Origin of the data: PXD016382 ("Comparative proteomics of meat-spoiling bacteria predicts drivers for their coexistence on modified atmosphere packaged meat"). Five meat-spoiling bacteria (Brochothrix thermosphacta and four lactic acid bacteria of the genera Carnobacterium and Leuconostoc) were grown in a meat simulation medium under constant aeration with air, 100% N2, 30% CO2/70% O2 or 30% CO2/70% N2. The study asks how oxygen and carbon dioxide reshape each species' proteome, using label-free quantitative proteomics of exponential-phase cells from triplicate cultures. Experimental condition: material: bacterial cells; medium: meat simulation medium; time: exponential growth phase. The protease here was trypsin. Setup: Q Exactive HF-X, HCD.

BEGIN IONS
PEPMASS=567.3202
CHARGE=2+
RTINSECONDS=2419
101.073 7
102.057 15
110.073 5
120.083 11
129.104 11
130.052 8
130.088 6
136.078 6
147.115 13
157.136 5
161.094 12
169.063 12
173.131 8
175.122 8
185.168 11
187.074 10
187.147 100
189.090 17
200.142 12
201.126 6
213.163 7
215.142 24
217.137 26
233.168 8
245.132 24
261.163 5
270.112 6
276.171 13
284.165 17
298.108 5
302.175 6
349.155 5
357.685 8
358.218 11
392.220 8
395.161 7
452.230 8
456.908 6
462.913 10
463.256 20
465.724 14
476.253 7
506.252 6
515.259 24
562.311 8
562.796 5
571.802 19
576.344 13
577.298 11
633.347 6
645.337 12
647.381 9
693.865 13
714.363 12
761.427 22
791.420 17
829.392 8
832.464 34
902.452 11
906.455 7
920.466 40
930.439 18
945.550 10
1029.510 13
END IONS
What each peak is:
832.464	y9
761.427	y8
463.256	y5
284.165	b3-H2O
189.090	b2
576.344	y6
147.115	y1
161.094	a2
129.104	y1-H2O
945.550	y10
647.381	y7
392.220	y4
302.175	b3
130.088	y1-NH3
Assignment: TSIANAIAGSTK (0.99)
Modifications: none
Chemical formula: C47H84N14O18
Bond coverage: 8 of 11
Measured neutral mass: 1132.626 Da
Likely also present: EGEPFIVTDHTAETR (3+), giving y1 175.122, b2 187.074, y2 276.171, y4 476.253, y5 577.298, y6 714.363, y7 829.392, y8 930.439, y9 1029.510